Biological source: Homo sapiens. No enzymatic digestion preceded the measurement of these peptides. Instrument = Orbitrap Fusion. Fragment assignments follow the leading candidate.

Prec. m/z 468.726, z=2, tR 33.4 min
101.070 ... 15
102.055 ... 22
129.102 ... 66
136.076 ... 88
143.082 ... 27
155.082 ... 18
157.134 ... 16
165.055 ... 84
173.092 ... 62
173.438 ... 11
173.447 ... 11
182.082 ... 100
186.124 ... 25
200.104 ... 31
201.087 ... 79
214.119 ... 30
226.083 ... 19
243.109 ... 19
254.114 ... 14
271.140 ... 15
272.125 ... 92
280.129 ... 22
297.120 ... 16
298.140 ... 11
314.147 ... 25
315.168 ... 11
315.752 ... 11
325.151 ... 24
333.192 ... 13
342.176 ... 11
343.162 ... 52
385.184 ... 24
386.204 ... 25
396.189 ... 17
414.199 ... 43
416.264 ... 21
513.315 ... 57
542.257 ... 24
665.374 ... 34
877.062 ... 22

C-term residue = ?
Tyrosine (Y).

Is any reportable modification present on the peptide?
No.

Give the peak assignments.
182.082 y(1)
201.087 b(2)
272.125 b(3)
343.162 b(4)
414.199 b(5)
542.257 b(6)
254.114 b(3)-18
325.151 b(4)-18
396.189 b(5)-18
173.092 a(2)
315.168 a(4)
386.204 a(5)
143.082 int(AA)
186.124 int(NV-28)
200.104 int(AQ)
214.119 int(NV)
243.109 int(QN)
271.140 int(AAQ)
314.147 int(AQN)
342.176 int(QNV)
385.184 int(AAQN)
101.070 imm. Q
102.055 imm. E
136.076 imm. Y

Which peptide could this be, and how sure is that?
AEAAAQNVY - almost certain, 99%

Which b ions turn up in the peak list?
b2, b3, b4, b5 and b6.

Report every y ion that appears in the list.
y1.

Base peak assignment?
m/z 182.082: y(1), the last residue (Y), charge 1+.